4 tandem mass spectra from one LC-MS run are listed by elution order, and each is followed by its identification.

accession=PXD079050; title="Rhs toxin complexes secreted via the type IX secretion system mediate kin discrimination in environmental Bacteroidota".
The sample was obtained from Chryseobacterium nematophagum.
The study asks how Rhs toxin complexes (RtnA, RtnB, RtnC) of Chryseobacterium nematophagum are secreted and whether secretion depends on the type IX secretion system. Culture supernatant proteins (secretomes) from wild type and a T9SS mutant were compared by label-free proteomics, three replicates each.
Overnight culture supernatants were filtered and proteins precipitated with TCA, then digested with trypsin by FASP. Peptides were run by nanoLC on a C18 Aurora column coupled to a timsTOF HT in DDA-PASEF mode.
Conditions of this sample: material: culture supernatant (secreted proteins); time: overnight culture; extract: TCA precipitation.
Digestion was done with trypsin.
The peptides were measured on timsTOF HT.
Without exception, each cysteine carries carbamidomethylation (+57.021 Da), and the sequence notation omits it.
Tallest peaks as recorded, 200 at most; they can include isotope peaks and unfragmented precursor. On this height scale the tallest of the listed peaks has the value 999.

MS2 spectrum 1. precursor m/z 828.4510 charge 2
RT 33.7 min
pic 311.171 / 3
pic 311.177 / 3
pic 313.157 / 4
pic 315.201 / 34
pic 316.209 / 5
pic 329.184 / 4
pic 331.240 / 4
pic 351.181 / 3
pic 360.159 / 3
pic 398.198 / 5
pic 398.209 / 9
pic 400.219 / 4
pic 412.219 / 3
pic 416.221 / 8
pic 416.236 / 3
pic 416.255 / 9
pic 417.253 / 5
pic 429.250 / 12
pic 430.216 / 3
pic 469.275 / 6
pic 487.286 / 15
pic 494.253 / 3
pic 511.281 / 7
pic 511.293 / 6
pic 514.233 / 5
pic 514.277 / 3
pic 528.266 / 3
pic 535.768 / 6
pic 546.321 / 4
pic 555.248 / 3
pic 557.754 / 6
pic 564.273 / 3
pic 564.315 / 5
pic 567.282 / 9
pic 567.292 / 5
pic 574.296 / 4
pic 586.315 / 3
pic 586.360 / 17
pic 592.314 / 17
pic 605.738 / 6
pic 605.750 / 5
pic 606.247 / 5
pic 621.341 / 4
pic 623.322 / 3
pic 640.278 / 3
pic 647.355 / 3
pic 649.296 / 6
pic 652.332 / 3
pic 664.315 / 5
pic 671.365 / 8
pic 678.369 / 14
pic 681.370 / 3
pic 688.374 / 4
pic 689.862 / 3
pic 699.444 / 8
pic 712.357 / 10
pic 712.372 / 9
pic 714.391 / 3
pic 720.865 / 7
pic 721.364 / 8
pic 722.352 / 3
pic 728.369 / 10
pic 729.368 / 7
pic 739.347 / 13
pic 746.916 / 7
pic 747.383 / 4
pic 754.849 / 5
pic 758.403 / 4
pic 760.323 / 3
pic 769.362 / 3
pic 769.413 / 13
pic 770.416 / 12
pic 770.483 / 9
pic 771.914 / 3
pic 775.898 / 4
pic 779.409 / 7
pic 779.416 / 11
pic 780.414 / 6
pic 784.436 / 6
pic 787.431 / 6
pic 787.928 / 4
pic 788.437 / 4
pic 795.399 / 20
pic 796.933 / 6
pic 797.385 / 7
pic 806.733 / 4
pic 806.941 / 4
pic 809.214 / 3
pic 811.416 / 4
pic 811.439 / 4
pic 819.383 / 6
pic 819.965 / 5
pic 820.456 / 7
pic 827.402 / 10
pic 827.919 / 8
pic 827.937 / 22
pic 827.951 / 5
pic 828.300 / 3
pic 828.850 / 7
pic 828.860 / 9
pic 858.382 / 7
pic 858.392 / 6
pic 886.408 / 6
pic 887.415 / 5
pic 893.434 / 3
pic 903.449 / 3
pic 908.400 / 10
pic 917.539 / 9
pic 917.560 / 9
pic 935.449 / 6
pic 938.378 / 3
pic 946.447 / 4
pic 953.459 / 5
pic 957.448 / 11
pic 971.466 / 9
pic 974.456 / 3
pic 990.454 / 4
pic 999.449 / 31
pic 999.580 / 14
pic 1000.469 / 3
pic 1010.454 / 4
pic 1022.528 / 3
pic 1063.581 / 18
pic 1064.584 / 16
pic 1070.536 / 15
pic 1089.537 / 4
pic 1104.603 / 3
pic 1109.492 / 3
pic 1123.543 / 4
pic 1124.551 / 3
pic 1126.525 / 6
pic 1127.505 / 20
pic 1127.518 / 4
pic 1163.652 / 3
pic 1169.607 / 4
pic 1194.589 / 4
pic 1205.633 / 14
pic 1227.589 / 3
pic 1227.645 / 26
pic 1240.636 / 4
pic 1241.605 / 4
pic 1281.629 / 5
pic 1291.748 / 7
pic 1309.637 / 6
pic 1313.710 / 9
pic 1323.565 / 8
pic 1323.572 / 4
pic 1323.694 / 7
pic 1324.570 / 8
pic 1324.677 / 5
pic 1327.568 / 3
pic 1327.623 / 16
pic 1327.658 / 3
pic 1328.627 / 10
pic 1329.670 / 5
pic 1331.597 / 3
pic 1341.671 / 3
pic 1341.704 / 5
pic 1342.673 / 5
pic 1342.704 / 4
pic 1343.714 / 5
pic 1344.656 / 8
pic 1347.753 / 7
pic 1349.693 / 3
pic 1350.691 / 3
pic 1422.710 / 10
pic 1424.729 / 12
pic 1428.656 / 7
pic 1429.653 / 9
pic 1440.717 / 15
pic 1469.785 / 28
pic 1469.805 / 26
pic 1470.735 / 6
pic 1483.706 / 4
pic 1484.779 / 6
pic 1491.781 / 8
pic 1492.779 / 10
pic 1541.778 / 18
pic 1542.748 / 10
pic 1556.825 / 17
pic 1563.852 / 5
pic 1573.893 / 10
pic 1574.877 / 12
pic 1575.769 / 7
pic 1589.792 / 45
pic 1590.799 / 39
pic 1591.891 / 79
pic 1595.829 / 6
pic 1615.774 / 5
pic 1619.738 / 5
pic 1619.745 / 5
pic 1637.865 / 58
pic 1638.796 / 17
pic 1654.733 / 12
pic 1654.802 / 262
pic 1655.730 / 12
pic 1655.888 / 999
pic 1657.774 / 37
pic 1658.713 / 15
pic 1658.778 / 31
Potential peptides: {"VSNKYM[Oxidation]FAIVATPAK": 0.90}
Matched intensity: 46%
Matched peaks: 315.20 = y(3) | 412.22 = b(4)-NH3 | 416.26 = y(4) | 429.25 = b(4) | 469.28 = y(5)-H2O | 487.29 = y(5) | 535.77 = b(9)^2+ | 564.32 = a(5) | 574.30 = b(5)-H2O | 586.36 = y(6) | 592.31 = b(5) | 678.37 = y(12)^2+ | 699.44 = y(7) | 739.35 = b(6) | 770.48 = y(8) | 886.41 = b(7) | 887.42 = b(7) iso1 | 917.54 = y(9) | 957.45 = b(8) | 1070.54 = b(9) | 1163.65 = y(11)-CH4SO | 1169.61 = b(10) | 1227.65 = y(11) | 1240.64 = b(11) | 1291.75 = y(12)-CH4SO | 1323.69 = b(12)-H2O | 1324.68 = b(12)-NH3 | 1341.70 = b(12) | 1342.70 = b(12) iso1 | 1343.71 = b(12) iso2 | 1469.79 = y(13) | 1491.78 = b(14)-H2O | 1492.78 = b(14)-NH3 | 1556.83 = y(14) | 1655.89 = prec

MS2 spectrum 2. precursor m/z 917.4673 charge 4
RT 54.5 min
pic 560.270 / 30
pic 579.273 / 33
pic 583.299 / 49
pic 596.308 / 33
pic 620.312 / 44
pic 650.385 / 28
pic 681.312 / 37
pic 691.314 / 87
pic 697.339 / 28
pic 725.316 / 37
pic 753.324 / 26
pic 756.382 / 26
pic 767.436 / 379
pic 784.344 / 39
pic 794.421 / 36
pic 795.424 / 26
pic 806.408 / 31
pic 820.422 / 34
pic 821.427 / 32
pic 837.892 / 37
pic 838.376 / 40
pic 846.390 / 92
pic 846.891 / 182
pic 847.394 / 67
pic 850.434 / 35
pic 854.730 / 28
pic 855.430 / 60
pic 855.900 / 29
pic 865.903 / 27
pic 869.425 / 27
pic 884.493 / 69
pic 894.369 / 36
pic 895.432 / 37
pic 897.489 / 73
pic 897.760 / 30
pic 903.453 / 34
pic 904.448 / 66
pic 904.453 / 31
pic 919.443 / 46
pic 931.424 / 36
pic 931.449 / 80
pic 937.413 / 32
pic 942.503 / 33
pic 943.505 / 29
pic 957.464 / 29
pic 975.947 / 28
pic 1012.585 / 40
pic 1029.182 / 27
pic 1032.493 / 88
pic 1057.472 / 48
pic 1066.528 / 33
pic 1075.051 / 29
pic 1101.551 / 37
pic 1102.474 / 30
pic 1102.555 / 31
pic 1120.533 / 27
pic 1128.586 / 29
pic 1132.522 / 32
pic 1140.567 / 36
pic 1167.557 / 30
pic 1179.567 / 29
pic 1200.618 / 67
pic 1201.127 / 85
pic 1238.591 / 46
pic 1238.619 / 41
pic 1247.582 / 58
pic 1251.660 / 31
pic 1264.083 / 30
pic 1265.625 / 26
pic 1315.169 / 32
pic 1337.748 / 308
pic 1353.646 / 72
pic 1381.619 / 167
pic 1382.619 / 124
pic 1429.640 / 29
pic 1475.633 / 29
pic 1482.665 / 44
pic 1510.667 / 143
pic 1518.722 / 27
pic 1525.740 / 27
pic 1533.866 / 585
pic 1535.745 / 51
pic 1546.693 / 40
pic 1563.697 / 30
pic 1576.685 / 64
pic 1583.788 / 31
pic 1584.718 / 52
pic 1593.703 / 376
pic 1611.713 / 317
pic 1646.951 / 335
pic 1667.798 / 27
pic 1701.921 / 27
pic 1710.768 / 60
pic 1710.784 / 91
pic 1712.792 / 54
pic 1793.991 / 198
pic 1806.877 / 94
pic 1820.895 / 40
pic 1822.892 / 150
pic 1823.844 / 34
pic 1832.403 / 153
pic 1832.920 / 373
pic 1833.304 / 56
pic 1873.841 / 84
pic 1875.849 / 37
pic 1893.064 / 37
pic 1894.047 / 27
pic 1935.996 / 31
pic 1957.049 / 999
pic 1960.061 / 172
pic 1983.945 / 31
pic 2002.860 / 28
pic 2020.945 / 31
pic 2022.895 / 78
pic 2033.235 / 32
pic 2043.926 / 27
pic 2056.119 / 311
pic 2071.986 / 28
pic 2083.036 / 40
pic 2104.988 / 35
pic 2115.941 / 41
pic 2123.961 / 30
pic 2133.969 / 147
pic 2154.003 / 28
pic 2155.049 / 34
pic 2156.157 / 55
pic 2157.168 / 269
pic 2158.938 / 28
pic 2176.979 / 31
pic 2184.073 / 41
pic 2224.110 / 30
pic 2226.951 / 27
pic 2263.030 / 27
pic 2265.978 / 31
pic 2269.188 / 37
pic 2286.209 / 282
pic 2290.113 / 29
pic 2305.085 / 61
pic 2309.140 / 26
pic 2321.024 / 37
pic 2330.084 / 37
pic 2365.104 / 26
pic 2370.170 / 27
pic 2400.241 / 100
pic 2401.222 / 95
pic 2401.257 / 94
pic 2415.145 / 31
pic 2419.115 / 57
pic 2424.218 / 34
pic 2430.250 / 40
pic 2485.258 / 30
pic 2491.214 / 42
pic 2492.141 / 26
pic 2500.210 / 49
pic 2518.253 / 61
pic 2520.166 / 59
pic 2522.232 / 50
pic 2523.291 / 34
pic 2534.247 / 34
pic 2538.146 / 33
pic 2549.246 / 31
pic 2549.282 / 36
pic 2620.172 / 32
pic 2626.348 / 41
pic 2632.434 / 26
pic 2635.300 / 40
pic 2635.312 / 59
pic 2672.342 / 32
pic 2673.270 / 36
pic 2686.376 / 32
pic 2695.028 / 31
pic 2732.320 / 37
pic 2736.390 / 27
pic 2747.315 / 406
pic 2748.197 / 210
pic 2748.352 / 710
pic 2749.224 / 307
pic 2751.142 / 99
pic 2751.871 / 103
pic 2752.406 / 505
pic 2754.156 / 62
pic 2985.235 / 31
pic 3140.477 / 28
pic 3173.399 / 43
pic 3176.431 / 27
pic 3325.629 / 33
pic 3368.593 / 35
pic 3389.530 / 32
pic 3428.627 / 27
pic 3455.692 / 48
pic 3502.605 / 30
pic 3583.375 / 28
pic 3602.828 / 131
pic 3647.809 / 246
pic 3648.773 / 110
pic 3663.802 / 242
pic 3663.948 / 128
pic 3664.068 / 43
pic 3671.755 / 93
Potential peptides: {"FGQHLNAYTSFDETVYM[Oxidation]LPVPLDKPGNLDAGLK": 0.90}
Matched intensity: 39%
Matched peaks: 560.27 = b(10)^2+ | 583.30 = b(5) | 650.39 = PVPLDK internal | 691.31 = b(12)^2+ | 697.34 = b(6) | 767.44 = y(15)^2+ | 846.89 = b(15)-H2O^2+ | 847.39 = b(15)-H2O^2+ iso1 | 855.90 = b(15)^2+ | 884.49 = y(9) | 897.49 = y(17)^2+ | 903.45 = a(8) | 904.45 = a(8) iso1 | 931.45 = b(8) | 1012.59 = y(10) | 1032.49 = b(9) | 1337.75 = y(13) | 1381.62 = b(12) | 1382.62 = b(12) iso1 | 1482.67 = a(13) | 1510.67 = b(13) | 1533.87 = y(15) | 1593.70 = b(14)-H2O | 1611.71 = b(14) | 1646.95 = y(16) | 1710.77 = b(15) | 1793.99 = y(17) | 1873.84 = b(16) | 1893.06 = y(18)-CH4SO | 1957.05 = y(18) | 2002.86 = b(17)-H2O | 2056.12 = y(19) | 2115.94 = b(18)-H2O | 2133.97 = b(18) | 2157.17 = y(20) | 2269.19 = y(21)-NH3 | 2286.21 = y(21) | 2330.08 = b(20) | 2522.23 = b(22)-H2O | 2736.39 = y(25)

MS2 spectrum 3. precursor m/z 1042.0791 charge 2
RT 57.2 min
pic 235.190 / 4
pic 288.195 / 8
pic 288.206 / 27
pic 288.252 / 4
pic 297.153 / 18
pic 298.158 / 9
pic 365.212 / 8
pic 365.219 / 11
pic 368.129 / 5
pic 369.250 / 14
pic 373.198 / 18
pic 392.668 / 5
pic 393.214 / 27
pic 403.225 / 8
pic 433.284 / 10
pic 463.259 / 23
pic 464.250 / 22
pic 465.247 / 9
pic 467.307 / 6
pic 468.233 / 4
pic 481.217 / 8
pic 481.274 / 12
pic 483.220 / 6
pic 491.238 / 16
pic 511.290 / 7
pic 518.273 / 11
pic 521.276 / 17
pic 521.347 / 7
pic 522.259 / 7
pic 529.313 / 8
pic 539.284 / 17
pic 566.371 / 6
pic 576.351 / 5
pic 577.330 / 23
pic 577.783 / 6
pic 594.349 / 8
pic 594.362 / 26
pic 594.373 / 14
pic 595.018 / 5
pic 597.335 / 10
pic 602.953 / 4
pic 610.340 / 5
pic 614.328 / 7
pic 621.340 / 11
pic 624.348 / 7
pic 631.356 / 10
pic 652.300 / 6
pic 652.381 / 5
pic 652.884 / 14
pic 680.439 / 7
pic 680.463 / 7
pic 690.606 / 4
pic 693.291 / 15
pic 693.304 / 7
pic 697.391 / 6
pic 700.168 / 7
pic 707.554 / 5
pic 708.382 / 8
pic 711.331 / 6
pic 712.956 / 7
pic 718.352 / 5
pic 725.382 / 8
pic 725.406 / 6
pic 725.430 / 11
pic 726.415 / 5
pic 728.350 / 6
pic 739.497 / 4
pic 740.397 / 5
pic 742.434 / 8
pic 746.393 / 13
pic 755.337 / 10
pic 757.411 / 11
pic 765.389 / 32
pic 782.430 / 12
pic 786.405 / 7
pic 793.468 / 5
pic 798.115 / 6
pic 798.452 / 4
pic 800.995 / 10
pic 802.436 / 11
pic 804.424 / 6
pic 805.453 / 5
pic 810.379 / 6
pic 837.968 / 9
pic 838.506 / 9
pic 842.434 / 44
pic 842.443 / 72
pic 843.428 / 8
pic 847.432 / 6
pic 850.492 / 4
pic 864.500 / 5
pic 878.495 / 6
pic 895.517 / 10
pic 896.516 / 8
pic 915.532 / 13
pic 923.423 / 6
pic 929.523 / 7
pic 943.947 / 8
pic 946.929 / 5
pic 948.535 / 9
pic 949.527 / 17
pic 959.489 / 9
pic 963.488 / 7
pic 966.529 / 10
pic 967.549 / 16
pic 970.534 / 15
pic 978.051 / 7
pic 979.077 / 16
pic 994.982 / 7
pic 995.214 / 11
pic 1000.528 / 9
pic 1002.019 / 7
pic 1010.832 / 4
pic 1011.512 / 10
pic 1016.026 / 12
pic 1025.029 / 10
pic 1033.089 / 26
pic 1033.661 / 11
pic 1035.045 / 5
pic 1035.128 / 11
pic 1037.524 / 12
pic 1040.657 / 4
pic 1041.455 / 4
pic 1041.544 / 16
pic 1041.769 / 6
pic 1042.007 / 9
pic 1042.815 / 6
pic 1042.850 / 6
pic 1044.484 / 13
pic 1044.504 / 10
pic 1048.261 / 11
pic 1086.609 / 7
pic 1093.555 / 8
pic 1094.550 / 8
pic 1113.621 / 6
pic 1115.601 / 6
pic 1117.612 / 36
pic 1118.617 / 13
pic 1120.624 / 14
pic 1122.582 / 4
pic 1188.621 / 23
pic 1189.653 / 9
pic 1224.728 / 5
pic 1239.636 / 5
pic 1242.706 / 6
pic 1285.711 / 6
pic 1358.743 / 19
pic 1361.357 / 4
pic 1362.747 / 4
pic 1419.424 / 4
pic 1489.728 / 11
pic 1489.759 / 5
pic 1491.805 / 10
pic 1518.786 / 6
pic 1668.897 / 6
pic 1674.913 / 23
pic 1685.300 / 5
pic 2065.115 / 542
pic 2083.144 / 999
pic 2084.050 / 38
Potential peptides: {"QPAIALMGLAFKPNIDDLR": 0.99}
Matched intensity: 48%
Matched peaks: 288.21 = y(2) | 297.15 = b(3) | 393.21 = b(4)-NH3 | 403.23 = y(3) | 463.26 = b(5)-H2O | 464.25 = b(5)-NH3 | 481.27 = b(5) | 566.37 = a(6) | 576.35 = b(6)-H2O | 577.33 = b(6)-NH3 | 594.36 = b(6) | 614.33 = y(5)-NH3 | 708.38 = b(7)-NH3 | 725.41 = b(7) | 726.42 = b(7) iso1 | 728.35 = y(6)-NH3 | 765.39 = b(8)-NH3 | 782.43 = b(8) | 842.43 = y(7) | 878.50 = b(9)-NH3 | 895.52 = b(9) | 896.52 = b(9) iso1 | 929.52 = y(17)^2+ | 948.54 = b(10)-H2O | 949.53 = b(10)-NH3 | 966.53 = b(10) | 970.53 = y(8) | 978.05 = y(18)^2+ | 1033.09 = prec-H2O^2+ | 1113.62 = b(11) | 1117.61 = y(9) | 1118.62 = y(9) iso1 | 1188.62 = y(10) | 1358.74 = y(12) | 1489.76 = y(13) | 2083.14 = prec

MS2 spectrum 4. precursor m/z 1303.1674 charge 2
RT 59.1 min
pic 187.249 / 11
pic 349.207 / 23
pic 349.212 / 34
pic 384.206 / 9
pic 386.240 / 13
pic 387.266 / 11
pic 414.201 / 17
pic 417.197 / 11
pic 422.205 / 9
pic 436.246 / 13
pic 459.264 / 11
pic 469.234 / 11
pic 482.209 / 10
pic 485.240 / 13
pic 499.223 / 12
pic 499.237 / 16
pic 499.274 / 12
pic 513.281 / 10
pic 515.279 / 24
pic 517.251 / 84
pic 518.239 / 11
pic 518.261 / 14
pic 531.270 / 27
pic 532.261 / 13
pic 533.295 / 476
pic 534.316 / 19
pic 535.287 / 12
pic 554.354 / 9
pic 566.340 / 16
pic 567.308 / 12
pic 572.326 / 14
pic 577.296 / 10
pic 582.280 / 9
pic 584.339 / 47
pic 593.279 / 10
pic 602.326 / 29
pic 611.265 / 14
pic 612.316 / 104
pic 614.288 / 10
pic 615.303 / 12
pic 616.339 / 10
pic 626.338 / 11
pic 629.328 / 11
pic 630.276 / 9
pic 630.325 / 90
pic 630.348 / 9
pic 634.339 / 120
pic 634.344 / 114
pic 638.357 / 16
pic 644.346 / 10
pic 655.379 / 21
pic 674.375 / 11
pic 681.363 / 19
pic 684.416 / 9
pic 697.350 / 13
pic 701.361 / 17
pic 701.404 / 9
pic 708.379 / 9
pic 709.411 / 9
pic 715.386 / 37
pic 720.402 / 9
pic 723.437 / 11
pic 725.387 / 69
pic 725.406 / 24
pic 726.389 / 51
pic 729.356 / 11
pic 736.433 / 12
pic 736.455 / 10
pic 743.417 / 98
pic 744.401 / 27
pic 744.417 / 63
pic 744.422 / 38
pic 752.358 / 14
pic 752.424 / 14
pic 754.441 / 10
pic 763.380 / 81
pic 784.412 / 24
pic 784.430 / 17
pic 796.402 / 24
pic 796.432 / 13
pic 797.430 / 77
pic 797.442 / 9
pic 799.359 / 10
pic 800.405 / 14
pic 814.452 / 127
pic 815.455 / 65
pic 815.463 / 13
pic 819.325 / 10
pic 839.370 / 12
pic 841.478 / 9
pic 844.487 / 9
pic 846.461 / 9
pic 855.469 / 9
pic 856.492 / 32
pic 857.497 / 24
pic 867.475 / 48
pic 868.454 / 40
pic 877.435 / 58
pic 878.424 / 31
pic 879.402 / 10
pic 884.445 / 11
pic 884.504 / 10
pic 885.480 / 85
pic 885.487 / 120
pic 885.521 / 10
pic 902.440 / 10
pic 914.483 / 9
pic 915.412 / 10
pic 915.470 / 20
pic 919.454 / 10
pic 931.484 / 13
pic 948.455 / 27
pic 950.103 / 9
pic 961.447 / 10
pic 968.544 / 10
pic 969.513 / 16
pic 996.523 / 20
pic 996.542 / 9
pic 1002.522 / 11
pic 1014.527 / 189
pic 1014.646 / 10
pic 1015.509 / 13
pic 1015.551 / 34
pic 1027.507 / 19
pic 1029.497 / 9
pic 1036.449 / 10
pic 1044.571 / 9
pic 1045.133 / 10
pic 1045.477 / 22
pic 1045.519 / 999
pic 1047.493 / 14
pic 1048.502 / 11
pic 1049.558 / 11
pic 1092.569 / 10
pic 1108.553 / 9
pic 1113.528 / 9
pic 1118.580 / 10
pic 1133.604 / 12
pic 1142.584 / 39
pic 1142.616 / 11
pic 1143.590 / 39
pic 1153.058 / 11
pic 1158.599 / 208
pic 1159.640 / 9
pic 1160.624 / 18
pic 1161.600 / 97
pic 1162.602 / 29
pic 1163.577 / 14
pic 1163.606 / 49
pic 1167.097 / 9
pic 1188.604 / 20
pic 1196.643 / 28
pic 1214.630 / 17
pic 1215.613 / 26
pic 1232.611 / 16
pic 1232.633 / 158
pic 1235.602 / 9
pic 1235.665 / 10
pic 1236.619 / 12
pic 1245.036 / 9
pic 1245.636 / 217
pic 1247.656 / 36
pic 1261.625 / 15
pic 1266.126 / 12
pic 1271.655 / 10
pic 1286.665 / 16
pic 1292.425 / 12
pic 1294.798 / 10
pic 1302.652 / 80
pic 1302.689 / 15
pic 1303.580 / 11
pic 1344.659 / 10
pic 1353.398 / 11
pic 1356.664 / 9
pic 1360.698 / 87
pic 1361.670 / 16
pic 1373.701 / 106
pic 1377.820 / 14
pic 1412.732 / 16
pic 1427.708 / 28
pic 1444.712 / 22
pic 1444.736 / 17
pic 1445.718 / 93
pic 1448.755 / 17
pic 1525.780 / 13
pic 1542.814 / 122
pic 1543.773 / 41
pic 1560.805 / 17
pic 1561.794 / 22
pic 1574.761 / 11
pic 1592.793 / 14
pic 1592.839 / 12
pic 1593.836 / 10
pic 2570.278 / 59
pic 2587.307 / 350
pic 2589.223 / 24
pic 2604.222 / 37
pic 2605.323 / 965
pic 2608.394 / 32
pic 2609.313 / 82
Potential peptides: {"MVNATLLAAEFAQSLPANETPSTTK": 0.99}
Matched intensity: 63%
Matched peaks: 349.21 = y(3) | 436.25 = y(4) | 499.24 = b(5)-H2O | 515.28 = y(5)-H2O | 517.25 = b(5) | 533.30 = y(5) | 612.32 = b(6)-H2O | 616.34 = y(6)-H2O | 630.33 = b(6) | 634.34 = y(6) | 725.41 = b(7)-H2O | 743.42 = b(7) | 744.42 = b(7) iso1 | 744.42 = b(7) iso1 | 763.38 = y(7) | 796.40 = y(15)^2+ | 796.43 = b(8)-H2O | 797.43 = b(8)-NH3 | 797.44 = b(8)-H2O iso1 | 814.45 = b(8) | 815.46 = b(8) iso1 | 815.46 = b(8) iso1 | 857.50 = a(9) | 867.48 = b(9)-H2O | 868.45 = b(9)-NH3 | 877.44 = y(8) | 885.49 = b(9) | 948.46 = y(9) | 996.52 = b(10)-H2O | 1014.53 = b(10) | 1027.51 = y(10)-H2O | 1045.52 = y(10) | 1133.60 = a(11) | 1158.60 = y(11) | 1161.60 = b(11) | 1162.60 = b(11) iso1 | 1214.63 = b(12)-H2O | 1215.61 = b(12)-NH3 | 1232.63 = b(12) | 1245.64 = y(12) | 1356.66 = y(13)-NH3 | 1360.70 = b(13) | 1373.70 = y(13) | 1427.71 = y(14)-NH3 | 1444.74 = y(14) | 1542.81 = b(15)-H2O | 1543.77 = b(15)-NH3 | 1560.81 = b(15) | 1574.76 = y(15)-NH3 | 2605.32 = prec